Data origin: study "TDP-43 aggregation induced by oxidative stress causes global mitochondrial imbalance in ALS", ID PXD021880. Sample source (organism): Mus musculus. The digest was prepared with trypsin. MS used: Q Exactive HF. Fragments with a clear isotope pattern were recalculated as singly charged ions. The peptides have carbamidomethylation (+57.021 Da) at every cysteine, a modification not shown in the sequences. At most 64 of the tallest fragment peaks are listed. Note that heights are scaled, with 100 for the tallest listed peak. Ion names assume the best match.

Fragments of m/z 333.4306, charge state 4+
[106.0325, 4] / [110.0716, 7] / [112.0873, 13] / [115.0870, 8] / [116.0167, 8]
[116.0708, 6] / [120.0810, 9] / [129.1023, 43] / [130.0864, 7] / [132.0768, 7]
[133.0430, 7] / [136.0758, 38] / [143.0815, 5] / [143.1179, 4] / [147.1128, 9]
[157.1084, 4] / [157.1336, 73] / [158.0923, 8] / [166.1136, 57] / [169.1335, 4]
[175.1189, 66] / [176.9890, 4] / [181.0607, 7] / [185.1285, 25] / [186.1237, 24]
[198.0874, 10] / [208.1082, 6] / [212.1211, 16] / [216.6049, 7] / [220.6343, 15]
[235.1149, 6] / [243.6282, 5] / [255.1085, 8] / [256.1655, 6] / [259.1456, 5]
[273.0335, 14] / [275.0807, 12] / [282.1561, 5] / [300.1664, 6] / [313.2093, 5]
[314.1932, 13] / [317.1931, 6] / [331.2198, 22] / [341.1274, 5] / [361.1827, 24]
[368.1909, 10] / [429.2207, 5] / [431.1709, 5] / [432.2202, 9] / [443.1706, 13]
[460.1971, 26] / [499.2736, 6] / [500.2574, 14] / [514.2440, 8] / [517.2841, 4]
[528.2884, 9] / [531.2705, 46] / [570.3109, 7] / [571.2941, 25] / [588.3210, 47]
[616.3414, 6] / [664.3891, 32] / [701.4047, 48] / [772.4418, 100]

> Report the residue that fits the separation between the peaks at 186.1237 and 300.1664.
The gap is 114.0427, which matches asparagine (N), residue mass 114.0429.

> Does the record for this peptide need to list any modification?
No, none to report.

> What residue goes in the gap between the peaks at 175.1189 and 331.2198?
The gap equals 156.1009 and corresponds to arginine (R), which has a residue mass of 156.1011.

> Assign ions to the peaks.
175.12,y1 +R
331.22,y2 +R
166.11,y2++
517.28,y4 +AD
259.15,y4++
588.32,y5 +A
701.40,y6 +I
772.44,y7 +A
186.12,b2 +GK
300.17,b3 +N
460.20,b4 +C
157.11,y1-H2O
158.09,y1-NH3
313.21,y2-H2O
314.19,y2-NH3
429.22,y3-NH3
499.27,y4-H2O
500.26,y4-NH3
570.31,y5-H2O
571.29,y5-NH3
282.16,b3-H2O
443.17,b4-NH3
115.09,internal-AA-CO
143.08,internal-AA
157.13,internal-AI-CO
185.13,internal-AI
256.17,internal-AIA
275.08,internal-NC
112.09,immonium R-NH3
133.04,immonium C(cam)

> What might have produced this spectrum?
{"GKNCVAIAADRR": "99%"}